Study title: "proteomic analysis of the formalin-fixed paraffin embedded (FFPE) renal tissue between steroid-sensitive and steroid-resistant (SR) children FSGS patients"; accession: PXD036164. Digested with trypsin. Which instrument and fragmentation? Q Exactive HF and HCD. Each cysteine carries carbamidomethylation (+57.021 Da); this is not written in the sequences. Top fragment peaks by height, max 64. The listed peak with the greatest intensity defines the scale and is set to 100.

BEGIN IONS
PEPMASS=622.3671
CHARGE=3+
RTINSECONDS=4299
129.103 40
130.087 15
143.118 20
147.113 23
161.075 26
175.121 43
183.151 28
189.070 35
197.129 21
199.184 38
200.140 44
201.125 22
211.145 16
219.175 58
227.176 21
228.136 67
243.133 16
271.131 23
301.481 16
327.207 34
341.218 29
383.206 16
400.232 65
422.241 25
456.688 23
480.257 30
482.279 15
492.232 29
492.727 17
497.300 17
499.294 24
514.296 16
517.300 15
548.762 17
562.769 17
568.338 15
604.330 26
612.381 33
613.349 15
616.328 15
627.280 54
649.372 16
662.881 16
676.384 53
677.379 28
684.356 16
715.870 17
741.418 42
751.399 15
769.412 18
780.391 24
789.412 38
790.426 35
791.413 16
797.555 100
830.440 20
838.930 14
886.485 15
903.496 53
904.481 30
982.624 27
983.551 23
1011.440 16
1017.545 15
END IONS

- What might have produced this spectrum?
  ILNISPPLNLNPVWFK (99%)

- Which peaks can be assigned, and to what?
  676.384 y5
129.103 y1-H2O
199.184 a2
790.426 y6
480.257 y3
341.218 b3
147.113 y1
227.176 b2
662.881 y11^2
886.485 y7-NH3
1017.545 y8
130.087 y1-NH3

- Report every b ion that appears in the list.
  b2 and b3.